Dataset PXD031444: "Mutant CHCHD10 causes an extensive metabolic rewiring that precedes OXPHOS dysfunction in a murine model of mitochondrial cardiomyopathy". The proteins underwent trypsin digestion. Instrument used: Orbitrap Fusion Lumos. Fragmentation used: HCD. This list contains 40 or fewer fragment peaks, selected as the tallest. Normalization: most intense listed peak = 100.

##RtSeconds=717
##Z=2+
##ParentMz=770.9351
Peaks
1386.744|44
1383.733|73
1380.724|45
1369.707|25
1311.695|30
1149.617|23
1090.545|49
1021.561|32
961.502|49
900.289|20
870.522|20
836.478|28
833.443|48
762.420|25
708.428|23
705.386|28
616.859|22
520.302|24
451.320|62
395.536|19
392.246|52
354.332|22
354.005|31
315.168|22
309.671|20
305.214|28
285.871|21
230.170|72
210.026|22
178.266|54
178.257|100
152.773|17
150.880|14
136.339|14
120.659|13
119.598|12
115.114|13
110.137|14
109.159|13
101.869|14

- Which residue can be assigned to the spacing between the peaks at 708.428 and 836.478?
  Observed 128.050, residue mass 128.059, matched to glutamine (Q).

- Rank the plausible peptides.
  (tmtpro)-SQGQQQEK(tmtpro)
Reliability: 99%
Other candidates: none close

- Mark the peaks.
  451.320 → y1 +K(tmtpro)
708.428 → y3 +QE
836.478 → y4 +Q
1021.561 → y6 +GQ
1149.617 → y7 +Q
392.246 → b1 +(tmtpro)-S
520.302 → b2 +Q
705.386 → b4 +GQ
833.443 → b5 +Q
961.502 → b6 +Q
1090.545 → b7 +E
762.420 → precursor-17^2
305.214 → tag ion

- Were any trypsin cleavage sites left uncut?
  No.

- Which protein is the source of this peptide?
  Arf-GAP domain and FG repeat-containing protein 1 (Agfg1, Q8K2K6), residues 187 to 194.

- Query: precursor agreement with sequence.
  Theory gives m/z 770.9324; the error is then +3.5 ppm.